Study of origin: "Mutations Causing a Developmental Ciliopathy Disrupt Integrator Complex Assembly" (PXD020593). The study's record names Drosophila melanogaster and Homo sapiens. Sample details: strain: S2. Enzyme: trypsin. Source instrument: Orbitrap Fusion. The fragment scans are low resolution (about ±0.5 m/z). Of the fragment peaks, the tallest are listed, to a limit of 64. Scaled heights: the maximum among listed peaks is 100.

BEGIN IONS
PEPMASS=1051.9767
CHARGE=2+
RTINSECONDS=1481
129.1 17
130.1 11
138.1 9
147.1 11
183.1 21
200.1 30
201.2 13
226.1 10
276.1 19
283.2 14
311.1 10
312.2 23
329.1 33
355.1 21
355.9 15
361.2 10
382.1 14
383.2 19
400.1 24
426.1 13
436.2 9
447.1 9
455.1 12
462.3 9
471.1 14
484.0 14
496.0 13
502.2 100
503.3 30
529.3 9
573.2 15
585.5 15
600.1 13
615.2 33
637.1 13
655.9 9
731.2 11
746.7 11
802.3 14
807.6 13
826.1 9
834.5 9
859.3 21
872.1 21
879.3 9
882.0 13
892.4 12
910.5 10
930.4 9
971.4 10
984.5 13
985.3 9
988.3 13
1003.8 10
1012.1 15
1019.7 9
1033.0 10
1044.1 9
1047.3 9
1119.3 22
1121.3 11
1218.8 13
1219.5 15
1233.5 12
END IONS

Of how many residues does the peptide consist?
Length: 19 residues.

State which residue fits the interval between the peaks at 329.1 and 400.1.
Taking the difference yields 71.0, in agreement with alanine (A), residue mass 71.0.

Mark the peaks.
| m/z | ion |
|---|---|
| 129.1 | y_1-H2O |
| 147.1 | y_1 |
| 183.1 | b_2-NH3 |
| 200.1 | b_2 |
| 276.1 | y_2 |
| 311.1 | b_3-H2O |
| 329.1 | b_3 |
| 382.1 | b_4-H2O |
| 383.2 | b_4-NH3 |
| 400.1 | b_4 |
| 471.1 | b_5 |
| 502.2 | y_4 |
| 503.3 | y_4 M+1 |
| 600.1 | b_6 |
| 615.2 | y_5 |
| 859.3 | y_7 |
| 971.4 | y_8-NH3 |
| 984.5 | b_10 |
| 985.3 | b_10 M+1 |
| 988.3 | y_8 |
| 1119.3 | y_9 |

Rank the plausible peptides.
- AQEAAEEAALMEEDLPEEK (99%)

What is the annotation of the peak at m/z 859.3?
m/z 859.3 represents y_7, namely the last 7 residues (EDLPEEK), charge 1+.

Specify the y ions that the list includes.
y1, y2, y4, y5, y7, y8 and y9.